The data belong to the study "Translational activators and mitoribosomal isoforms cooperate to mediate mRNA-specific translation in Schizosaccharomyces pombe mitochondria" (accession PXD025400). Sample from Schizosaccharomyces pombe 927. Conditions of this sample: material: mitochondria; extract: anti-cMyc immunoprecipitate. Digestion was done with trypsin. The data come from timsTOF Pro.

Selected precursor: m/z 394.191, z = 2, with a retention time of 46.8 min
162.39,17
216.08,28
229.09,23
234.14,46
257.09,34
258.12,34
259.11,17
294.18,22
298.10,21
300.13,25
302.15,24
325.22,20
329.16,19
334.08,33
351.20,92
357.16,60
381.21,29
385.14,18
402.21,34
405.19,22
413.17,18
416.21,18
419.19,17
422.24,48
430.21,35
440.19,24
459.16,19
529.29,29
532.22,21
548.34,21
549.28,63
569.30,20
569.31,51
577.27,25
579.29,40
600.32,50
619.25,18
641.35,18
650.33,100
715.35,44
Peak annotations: y2 = 294.18, b3-CH4SO = 302.15, y3 = 351.20, y4 = 422.24, b5-CH4SO = 430.21, y5 = 569.31, b6-CH4SO = 577.27
Candidate peptides: {"M(ox)AFAGFK": "confident, 99%"}
Mods: oxidation on M1
Calculated monoisotopic mass: 786.3734 Da
Bond coverage: 4 of 6
From protein: Cytochrome c (cyc1, P00046)
Position in protein: 85-91
Precursor neutral mass: 786.367 Da